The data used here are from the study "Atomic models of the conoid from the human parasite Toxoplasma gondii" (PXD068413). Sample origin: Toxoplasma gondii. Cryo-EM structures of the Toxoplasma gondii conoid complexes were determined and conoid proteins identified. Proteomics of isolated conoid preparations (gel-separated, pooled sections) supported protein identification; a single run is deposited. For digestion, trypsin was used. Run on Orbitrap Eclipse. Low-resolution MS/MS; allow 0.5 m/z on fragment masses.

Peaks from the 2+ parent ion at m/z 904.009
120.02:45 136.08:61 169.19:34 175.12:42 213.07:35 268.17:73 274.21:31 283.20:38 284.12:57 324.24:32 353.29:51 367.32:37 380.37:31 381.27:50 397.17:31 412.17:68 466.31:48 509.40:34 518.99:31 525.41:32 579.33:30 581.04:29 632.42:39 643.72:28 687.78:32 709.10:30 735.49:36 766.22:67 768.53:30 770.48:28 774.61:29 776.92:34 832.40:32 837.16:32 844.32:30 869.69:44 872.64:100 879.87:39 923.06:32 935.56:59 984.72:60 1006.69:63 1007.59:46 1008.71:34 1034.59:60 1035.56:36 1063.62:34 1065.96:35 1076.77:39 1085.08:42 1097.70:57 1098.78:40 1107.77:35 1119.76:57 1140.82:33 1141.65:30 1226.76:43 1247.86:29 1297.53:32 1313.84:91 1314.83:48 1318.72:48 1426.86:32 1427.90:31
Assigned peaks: 175.12 y1; 274.21 y2; 768.53 y6; 869.69 y7; 984.72 y8; 1097.70 y9; 1226.76 y10; 1313.84 y11; 1426.86 y12; 770.48 y13 2+; 268.17 b3; 381.27 b4; 120.02 immonium F; 1098.78 y9 isotope; 1314.83 y11 isotope; 1427.90 y12 isotope
Assignment: GPLLLSELDTPFHLVR, 0.99
Modifications: none
Calculated monoisotopic mass: 1806.0040 Da
Matched intensity: 28%
Cleavages seen: 10 of 15
Source protein: Uncharacterized protein (TGME49_247050, S8EV82)
Protein positions: 250-265
Organism: Toxoplasma gondii
Precursor neutral mass: 1806.003 Da
Stretches of unproven order: G1-L3, P11-L14